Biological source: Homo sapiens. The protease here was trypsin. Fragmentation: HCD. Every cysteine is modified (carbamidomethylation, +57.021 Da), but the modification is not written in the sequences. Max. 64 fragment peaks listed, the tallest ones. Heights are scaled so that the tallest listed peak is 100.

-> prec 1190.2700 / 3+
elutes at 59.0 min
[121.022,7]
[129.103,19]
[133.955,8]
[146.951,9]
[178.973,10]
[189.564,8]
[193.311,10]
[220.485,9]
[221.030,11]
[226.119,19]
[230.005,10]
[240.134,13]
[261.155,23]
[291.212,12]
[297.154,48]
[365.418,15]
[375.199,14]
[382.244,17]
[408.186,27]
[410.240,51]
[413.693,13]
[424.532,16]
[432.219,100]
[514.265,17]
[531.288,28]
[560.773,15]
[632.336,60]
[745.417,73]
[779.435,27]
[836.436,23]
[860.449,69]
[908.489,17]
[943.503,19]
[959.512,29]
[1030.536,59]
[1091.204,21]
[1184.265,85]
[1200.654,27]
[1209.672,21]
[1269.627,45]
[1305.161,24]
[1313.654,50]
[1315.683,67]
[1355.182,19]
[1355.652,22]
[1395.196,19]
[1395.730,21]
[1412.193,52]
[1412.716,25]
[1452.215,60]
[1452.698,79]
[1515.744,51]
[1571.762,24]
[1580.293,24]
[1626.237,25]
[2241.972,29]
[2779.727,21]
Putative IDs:
1. GPAAIQKNYSPYYNTIDDLKDQIVDLTVGNNK isolated at M+1 | 75%
2. GPAAIQKNYSPYYN[Deamidated]TIDDLKDQIVDLTVGNNK | 15%
Ion assignments, assuming the first:
129.103 → y1-H2O
226.119 → b3
240.134 → int PAA
261.155 → y2
297.154 → b4
375.199 → y3
382.244 → a5
410.240 → b5
432.219 → y4
514.265 → y5-NH3
531.288 → y5
632.336 → y6
745.417 → y7
836.436 → y15++
860.449 → y8
943.503 → b9
959.512 → y9
1030.536 → b10
1184.265 → prec-NH3+++
1200.654 → y11
1269.627 → y22++
1305.161 → b23++
1315.683 → y12
1412.193 → b25++
1515.744 → y26++